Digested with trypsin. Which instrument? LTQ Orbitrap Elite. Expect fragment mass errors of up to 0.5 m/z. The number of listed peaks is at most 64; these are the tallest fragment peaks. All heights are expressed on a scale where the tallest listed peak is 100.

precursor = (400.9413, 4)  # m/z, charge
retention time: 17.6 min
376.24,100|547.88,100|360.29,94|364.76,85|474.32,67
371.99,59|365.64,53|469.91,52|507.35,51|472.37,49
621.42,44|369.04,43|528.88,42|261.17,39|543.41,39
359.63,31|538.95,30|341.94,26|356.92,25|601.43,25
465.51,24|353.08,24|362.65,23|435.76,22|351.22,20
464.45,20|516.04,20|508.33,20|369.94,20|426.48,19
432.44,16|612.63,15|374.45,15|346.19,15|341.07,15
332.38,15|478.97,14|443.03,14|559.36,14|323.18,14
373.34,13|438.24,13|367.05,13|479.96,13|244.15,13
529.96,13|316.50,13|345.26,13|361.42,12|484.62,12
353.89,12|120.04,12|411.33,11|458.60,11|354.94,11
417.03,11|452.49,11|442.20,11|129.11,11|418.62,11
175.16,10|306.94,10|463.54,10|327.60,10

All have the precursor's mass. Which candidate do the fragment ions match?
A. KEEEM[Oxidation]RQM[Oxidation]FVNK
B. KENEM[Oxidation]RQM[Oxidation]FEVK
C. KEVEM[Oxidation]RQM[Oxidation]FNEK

(A)
Match counts for b and y ions: 15 for A, 6 for B and 6 for C.

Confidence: confident
Fragment annotation: Imm-F (120.04), y(2)+ (261.17), b(5)++ (332.38), y(3)+ (360.29), y(3)+ M+1 (361.42), y(7)++ (469.91), b(7)++ (474.32), y(4)+ (507.35), y(4)+ M+1 (508.33), y(8)++ (543.41), b(8)++ (547.88), b(9)++ (621.42)